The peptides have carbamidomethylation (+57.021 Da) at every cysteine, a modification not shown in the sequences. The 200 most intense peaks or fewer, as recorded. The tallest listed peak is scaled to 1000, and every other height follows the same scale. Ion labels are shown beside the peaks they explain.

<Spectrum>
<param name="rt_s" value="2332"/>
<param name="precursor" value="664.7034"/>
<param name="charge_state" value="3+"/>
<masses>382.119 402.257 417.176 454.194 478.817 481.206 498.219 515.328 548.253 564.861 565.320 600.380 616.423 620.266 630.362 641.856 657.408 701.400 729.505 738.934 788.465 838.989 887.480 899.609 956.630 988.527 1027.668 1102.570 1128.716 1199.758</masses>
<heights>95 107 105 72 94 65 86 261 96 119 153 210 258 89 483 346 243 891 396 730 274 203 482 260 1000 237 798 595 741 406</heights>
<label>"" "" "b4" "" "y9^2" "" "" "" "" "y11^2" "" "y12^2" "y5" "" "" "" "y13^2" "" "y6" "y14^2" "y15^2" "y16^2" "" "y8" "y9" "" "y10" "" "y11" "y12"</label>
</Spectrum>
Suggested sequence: SNNTVYNATAGGIISKILR
Probability correct: 99%
Calculated monoisotopic mass: 1991.0800 Da
Mass error: +4.2 ppm
Share of listed intensity explained: 59%
Backbone bonds with an ion: 11 of 18
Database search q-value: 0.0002
Observed mass: 1991.088 Da
Residues whose order the peaks leave open: S1-N3, G12-I13, S15-R19

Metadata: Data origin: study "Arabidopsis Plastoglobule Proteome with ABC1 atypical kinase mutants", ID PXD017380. The material is from Arabidopsis thaliana. Sample conditions: strain: Col-0; time: 2.5 weeks growth; medium: soil, 16 hour photoperiod. Protease for the digest: trypsin. The instrument was Q Exactive.